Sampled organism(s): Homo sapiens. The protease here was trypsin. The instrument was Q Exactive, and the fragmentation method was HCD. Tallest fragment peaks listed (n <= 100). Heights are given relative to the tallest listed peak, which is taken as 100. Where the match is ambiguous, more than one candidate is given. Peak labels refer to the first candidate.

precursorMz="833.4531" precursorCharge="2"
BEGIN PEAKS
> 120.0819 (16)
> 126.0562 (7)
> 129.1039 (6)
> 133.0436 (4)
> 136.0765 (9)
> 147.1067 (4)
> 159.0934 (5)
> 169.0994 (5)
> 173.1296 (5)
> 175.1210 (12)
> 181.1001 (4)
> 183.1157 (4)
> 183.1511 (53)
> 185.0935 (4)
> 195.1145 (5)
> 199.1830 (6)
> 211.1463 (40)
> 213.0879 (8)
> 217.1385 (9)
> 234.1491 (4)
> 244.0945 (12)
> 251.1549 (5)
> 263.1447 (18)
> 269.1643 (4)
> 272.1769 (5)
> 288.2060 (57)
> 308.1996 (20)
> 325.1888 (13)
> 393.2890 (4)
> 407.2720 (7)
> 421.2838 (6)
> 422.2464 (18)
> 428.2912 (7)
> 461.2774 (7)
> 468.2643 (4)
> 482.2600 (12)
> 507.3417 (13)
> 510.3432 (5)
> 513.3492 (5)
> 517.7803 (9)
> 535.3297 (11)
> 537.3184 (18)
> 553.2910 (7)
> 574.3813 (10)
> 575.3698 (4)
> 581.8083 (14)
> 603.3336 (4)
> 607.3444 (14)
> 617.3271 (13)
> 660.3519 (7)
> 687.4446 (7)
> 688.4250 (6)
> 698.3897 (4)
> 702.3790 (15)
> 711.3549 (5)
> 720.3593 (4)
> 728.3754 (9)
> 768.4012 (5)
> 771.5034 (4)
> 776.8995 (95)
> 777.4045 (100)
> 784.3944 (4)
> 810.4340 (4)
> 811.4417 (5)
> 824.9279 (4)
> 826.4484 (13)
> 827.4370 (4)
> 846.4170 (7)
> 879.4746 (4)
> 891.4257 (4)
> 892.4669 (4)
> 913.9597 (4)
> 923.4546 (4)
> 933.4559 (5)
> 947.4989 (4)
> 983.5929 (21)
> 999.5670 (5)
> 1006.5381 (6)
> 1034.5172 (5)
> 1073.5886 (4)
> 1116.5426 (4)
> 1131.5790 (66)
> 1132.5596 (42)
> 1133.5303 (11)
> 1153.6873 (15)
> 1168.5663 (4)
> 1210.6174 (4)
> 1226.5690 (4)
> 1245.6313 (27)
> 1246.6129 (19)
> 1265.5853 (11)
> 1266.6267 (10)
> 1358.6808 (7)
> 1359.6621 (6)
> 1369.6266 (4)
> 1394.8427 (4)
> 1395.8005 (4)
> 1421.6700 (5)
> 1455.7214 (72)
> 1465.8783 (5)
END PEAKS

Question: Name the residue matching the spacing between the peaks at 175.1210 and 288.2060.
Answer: Gap: 113.0850 | Match: leucine or isoleucine (L/I) | Residue mass: 113.0841

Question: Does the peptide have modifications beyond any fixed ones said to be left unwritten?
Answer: None.

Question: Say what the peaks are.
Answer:
y(1) +R: 175.1210
y(2) +L: 288.2060
y(5) +WAD: 660.3519
y(6) +W: 846.4170
y(7) +S: 933.4559
y(8) +T: 1034.5172
y(9) +P: 1131.5790
y(11) +LN: 1358.6808
y(12) +P: 1455.7214
y(12)++: 728.3754
y(13)++ +P: 776.8995
b(2) +LP: 211.1463
b(3) +P: 308.1996
b(4) +L: 421.2838
b(5) +N: 535.3297
b(9): 1006.5381
y(13)-NH3++: 768.4012
b(11)-H2O: 1245.6313
b(11)-NH3: 1246.6129
a(2): 183.1511
a(4): 393.2890
prec-NH3++: 824.9279
int PP: 195.1145
int PLN: 325.1888
int PPLN: 422.2464
imm W: 159.0934
y(13)++ isotope: 777.4045

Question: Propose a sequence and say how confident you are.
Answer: LPPLNPTSWWADLR 99%

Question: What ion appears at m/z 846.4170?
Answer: The peak at m/z 846.4170 belongs to y(6), i.e. the last 6 residues (WWADLR), charge 1+.

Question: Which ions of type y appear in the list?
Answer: y1, y2, y5, y6, y7, y8, y9, y11, y12 and y13.

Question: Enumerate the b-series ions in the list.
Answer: b2, b3, b4, b5 and b9.

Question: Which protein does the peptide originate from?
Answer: Protein spinster homolog 1 (SPNS1, Q9H2V7), residues 252 to 265.